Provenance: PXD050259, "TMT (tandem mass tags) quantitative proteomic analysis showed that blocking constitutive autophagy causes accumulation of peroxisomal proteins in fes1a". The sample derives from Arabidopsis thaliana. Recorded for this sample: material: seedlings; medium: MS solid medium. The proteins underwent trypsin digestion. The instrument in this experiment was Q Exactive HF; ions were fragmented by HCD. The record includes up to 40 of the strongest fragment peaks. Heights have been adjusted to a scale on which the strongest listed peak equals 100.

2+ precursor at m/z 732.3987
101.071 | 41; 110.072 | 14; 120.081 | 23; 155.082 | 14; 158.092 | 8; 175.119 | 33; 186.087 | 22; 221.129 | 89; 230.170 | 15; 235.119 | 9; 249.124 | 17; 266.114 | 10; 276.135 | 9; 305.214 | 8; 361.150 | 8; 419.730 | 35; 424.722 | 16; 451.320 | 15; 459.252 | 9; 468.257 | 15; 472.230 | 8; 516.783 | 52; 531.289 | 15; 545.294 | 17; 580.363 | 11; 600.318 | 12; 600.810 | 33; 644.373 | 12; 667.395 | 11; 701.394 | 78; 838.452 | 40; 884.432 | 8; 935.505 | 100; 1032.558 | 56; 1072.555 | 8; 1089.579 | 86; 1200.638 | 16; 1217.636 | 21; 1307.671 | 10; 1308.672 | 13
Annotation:
m/z 451.32: y_1 +K[TMTpro]
m/z 580.36: y_2 +E
m/z 884.43: b_5
m/z 120.08: F immonium
m/z 305.21: intact tag
Interpretation: [TMTpro]-TFSDEEK[TMTpro] (confidence 0.45) / [TMTpro]-TAYEDEK[TMTpro] (confidence 0.15)
More than one sequence is compatible with the scan.
Neutral mass: 1462.783 Da